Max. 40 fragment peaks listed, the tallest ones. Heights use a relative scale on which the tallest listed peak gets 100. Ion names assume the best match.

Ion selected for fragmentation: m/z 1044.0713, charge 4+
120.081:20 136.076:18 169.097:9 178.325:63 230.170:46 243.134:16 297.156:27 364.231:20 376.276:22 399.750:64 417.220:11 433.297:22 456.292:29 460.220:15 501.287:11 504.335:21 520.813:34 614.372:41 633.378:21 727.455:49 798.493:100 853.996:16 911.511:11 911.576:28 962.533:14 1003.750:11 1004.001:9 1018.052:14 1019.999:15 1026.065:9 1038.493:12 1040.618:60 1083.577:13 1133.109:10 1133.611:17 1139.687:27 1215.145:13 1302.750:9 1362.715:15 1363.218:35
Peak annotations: 376.28 [y1 +K(tmt)], 433.30 [y2 +G], 504.34 [y3 +A], 633.38 [y4 +E], 854.00 [y11++], 911.51 [y12++ +D], 1026.07 [y14++ +QT], 1083.58 [y15++ +D], 1133.11 [y16++ +V], 1362.72 [y20++], 501.29 [b3 +(tmt)-DVG], 614.37 [b4 +I], 727.46 [b5 +L], 798.49 [b6 +A], 911.58 [b7 +L], 1040.62 [b8 +E], 1139.69 [b9 +V], 1302.75 [b10 +Y], 169.10 [int. PA], 243.13 [int. LE], 297.16 [int. PAQ], 460.22 [int. PAQY], 120.08 [imm. F], 136.08 [imm. Y], 230.17 [cleaved tag], 1133.61 [y16++ M+1], 1363.22 [y20++ M+1]
Proposed peptides:
1. (tmt)-DVGILALEVYFPAQYVDQTDLEK(tmt)FNNVEAGK(tmt) (fairly confident)
Monoisotopic mass: 4172.2290 Da | Error: +6.5 ppm | Bonds covered: 18 of 30 | Protein's organism: Mus musculus

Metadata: The sample under study is from Mus musculus. Sample details: strain: C57BL/6J; material: quadriceps muscle; extract: TiO2 phosphopeptide enrichment (acetyl-lysine flow-through); sex: male; mixed groups: young, aged, aged + Corylin, pooled reference. Enzyme: trypsin. Source instrument: Orbitrap Fusion Lumos.